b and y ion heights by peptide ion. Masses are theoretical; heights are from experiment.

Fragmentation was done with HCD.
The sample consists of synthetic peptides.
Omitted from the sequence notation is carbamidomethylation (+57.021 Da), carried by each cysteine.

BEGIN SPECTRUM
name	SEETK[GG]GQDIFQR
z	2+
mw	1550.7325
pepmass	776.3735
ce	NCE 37
│ peak_mz │ INTENSITY │ Annotation │
│ 175.119 │ 14.0 │ y1 │
│ 217.082 │ 26.0 │ b2 │
│ 303.178 │ 7.0 │ y2 │
│ 346.124 │ 9.0 │ b3 │
│ 447.172 │ 2.0 │ b4 │
│ 450.246 │ 21.0 │ y3 │
│ 563.330 │ 29.0 │ y4 │
│ 678.357 │ 17.0 │ y5 │
│ 689.310 │ 2.0 │ b5 │
│ 806.416 │ 9.0 │ y6 │
│ 863.437 │ 100.0 │ y7 │
│ 1105.575 │ 20.0 │ y8 │
│ 1206.623 │ 12.0 │ y9 │
│ 1335.665 │ 5.0 │ y10 │
END SPECTRUM

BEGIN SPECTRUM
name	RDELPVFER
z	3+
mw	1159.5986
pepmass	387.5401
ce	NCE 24
│ peak_mz │ INTENSITY │ Annotation │
│ 175.119 │ 9.0 │ y1 │
│ 226.119 │ 3.0 │ y3^2 │
│ 272.135 │ 5.0 │ b2 │
│ 304.162 │ 6.0 │ y2 │
│ 306.161 │ 4.0 │ b5^2 │
│ 324.179 │ 30.0 │ y5^2 │
│ 401.178 │ 59.0 │ b3 │
│ 451.230 │ 71.0 │ y3 │
│ 514.262 │ 100.0 │ b4 │
│ 550.298 │ 30.0 │ y4 │
│ 647.351 │ 36.0 │ y5 │
│ 710.383 │ 4.0 │ b6 │
END SPECTRUM

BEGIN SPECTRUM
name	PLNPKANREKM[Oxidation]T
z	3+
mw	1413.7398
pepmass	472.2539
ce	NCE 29
│ peak_mz │ INTENSITY │ Annotation │
│ 120.066 │ 7.5 │ y1 │
│ 211.144 │ 45.0 │ b2 │
│ 267.101 │ 10.0 │ y2 │
│ 325.187 │ 30.0 │ b3 │
│ 395.196 │ 2.5 │ y3 │
│ 497.261 │ 15.0 │ y8^2 │
│ 510.783 │ 2.5 │ b9^2 │
│ 545.787 │ 95.0 │ y9^2 │
│ 574.830 │ 30.0 │ b10^2 │
│ 602.809 │ 100.0 │ y10^2 │
│ 648.348 │ 5.0 │ b11^2 │
│ 659.351 │ 52.5 │ y11^2 │
│ 794.383 │ 5.0 │ y6 │
│ 865.420 │ 15.0 │ y7 │
│ 993.515 │ 2.5 │ y8 │
│ 1090.567 │ 2.5 │ y9 │
END SPECTRUM

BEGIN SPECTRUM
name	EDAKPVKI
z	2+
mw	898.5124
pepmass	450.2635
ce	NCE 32
│ peak_mz │ INTENSITY │ Annotation │
│ 132.102 │ 59.0 │ y1 │
│ 245.077 │ 26.0 │ b2 │
│ 260.197 │ 74.0 │ y2 │
│ 292.710 │ 4.0 │ y5^2 │
│ 316.114 │ 7.0 │ b3 │
│ 328.229 │ 17.0 │ y6^2 │
│ 359.265 │ 5.0 │ y3 │
│ 384.716 │ 32.0 │ b7^2 │
│ 385.742 │ 10.0 │ y7^2 │
│ 444.209 │ 7.0 │ b4 │
│ 456.318 │ 100.0 │ y4 │
│ 541.262 │ 5.0 │ b5 │
│ 584.413 │ 14.0 │ y5 │
│ 640.330 │ 17.0 │ b6 │
│ 655.450 │ 26.0 │ y6 │
│ 768.425 │ 29.0 │ b7 │
│ 770.477 │ 13.0 │ y7 │
END SPECTRUM

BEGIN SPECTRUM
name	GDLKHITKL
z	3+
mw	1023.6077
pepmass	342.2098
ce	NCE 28
│ peak_mz │ INTENSITY │ Annotation │
│ 132.102 │ 27.0 │ y1 │
│ 173.056 │ 33.0 │ b2 │
│ 237.668 │ 8.0 │ y4^2 │
│ 260.197 │ 37.0 │ y2 │
│ 276.150 │ 11.0 │ b5^2 │
│ 286.140 │ 3.0 │ b3 │
│ 306.197 │ 38.0 │ y5^2 │
│ 332.692 │ 2.0 │ b6^2 │
│ 361.245 │ 100.0 │ y3 │
│ 370.245 │ 82.0 │ y6^2 │
│ 383.216 │ 7.0 │ b7^2 │
│ 414.235 │ 2.0 │ b4 │
│ 426.787 │ 50.0 │ y7^2 │
│ 447.264 │ 10.0 │ b8^2 │
│ 474.329 │ 25.0 │ y4 │
│ 484.300 │ 14.0 │ y8^2 │
│ 551.294 │ 13.0 │ b5 │
│ 611.388 │ 45.0 │ y5 │
│ 664.378 │ 9.0 │ b6 │
│ 739.482 │ 17.0 │ y6 │
│ 765.425 │ 8.0 │ b7 │
END SPECTRUM

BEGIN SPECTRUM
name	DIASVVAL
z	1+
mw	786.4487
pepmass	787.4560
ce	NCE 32
│ peak_mz │ INTENSITY │ Annotation │
│ 203.139 │ 7.0 │ y2 │
│ 229.118 │ 100.0 │ b2 │
│ 300.155 │ 74.4 │ b3 │
│ 302.207 │ 9.3 │ y3 │
│ 387.187 │ 69.8 │ b4 │
│ 486.256 │ 27.9 │ b5 │
│ 585.324 │ 16.3 │ b6 │
│ 656.361 │ 7.0 │ b7 │
END SPECTRUM

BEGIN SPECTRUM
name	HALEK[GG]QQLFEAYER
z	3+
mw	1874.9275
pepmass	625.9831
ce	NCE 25
│ peak_mz │ INTENSITY │ Annotation │
│ 175.119 │ 8.0 │ y1 │
│ 209.103 │ 16.0 │ b2 │
│ 304.162 │ 4.0 │ y2 │
│ 322.187 │ 5.0 │ b3 │
│ 347.188 │ 7.0 │ b5^2 │
│ 407.690 │ 4.0 │ y6^2 │
│ 411.217 │ 14.0 │ b6^2 │
│ 451.230 │ 15.0 │ b4 │
│ 467.225 │ 13.0 │ y3 │
│ 475.246 │ 23.0 │ b7^2 │
│ 531.788 │ 36.0 │ b8^2 │
│ 538.262 │ 27.0 │ y4 │
│ 605.322 │ 11.0 │ b9^2 │
│ 667.305 │ 47.0 │ y5 │
│ 669.844 │ 6.0 │ b10^2 │
│ 693.368 │ 8.0 │ b5 │
│ 705.362 │ 7.0 │ b11^2 │
│ 713.360 │ 6.0 │ y10^2 │
│ 814.373 │ 100.0 │ y6 │
│ 821.426 │ 10.0 │ b6 │
│ 834.423 │ 11.0 │ y12^2 │
│ 869.942 │ 6.0 │ y13^2 │
│ 927.457 │ 46.0 │ y7 │
│ 949.485 │ 7.0 │ b7 │
│ 1055.516 │ 15.0 │ y8 │
│ 1062.569 │ 3.0 │ b8 │
END SPECTRUM

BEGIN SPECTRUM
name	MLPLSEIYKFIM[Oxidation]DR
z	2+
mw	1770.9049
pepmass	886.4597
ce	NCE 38
│ peak_mz │ INTENSITY │ Annotation │
│ 175.119 │ 100.0 │ y1 │
│ 245.132 │ 58.4 │ b2 │
│ 290.146 │ 18.5 │ y2 │
│ 342.185 │ 27.7 │ b3 │
│ 437.181 │ 13.8 │ y3 │
│ 494.750 │ 7.7 │ y7^2 │
│ 550.265 │ 18.5 │ y4 │
│ 551.292 │ 12.3 │ y8^2 │
│ 659.329 │ 20.0 │ y10^2 │
│ 671.343 │ 6.2 │ b6 │
│ 697.334 │ 64.6 │ y5 │
│ 715.871 │ 12.3 │ y11^2 │
│ 764.397 │ 35.4 │ y12^2 │
│ 825.429 │ 47.7 │ y6 │
│ 988.492 │ 66.2 │ y7 │
│ 1101.576 │ 26.1 │ y8 │
│ 1230.619 │ 10.8 │ y9 │
│ 1317.651 │ 32.3 │ y10 │
│ 1430.735 │ 6.2 │ y11 │
│ 1527.788 │ 10.8 │ y12 │
END SPECTRUM

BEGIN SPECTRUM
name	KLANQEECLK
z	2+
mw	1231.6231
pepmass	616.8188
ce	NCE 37
│ peak_mz │ INTENSITY │ Annotation │
│ 147.113 │ 46.0 │ y1 │
│ 242.186 │ 12.0 │ b2 │
│ 260.197 │ 33.0 │ y2 │
│ 313.223 │ 3.0 │ b3 │
│ 420.228 │ 100.0 │ y3 │
│ 427.266 │ 41.0 │ b4 │
│ 549.270 │ 66.0 │ y4 │
│ 555.325 │ 7.0 │ b5 │
│ 678.313 │ 69.0 │ y5 │
│ 684.367 │ 13.0 │ b6 │
│ 806.371 │ 47.0 │ y6 │
│ 813.410 │ 11.0 │ b7 │
│ 973.441 │ 11.0 │ b8 │
END SPECTRUM